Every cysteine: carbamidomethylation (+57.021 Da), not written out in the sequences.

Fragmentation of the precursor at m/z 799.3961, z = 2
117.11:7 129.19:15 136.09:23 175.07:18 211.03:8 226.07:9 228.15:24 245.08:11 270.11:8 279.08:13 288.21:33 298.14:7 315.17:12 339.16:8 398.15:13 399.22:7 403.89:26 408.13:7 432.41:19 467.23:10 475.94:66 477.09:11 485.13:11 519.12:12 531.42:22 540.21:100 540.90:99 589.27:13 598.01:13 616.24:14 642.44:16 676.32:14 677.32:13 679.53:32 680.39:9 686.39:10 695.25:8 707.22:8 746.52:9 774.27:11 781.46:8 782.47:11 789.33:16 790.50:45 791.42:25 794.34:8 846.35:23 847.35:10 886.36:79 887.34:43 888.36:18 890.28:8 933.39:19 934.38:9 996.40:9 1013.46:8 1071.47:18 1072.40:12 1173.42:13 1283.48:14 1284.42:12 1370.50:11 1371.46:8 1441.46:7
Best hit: VQSPDGQPLSGEDIR
Confidence: 0.99
Elemental formula: C66H108N20O26 | Explained intensity: 36% | Backbone bonds with an ion: 9 of 14 | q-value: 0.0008
Peaks accounted for:
ion	m/z
y1	175.07
b2-NH3	211.03
b2	228.15
y2-H2O	270.11
y2	288.21
b3-NH3	298.14
b3	315.17
y5	589.27
y12^2+	642.44
y6	676.32
b7-NH3	695.25
y7	789.33
p-H2O^2+	790.50
y8	886.36
y8 M+1	887.34
y9-H2O	996.40
y10	1071.47
y10 M+1	1072.40
y12	1283.48
y12 M+1	1284.42
y13	1370.50
y13 M+1	1371.46

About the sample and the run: Taxonomy: Exaiptasia diaphana. The sample: material: host tissue fraction (symbionts removed). Digestion: trypsin. Which instrument and fragmentation? Orbitrap Fusion Lumos and HCD. Fragments were measured at unit resolution, so match them within 0.5 m/z.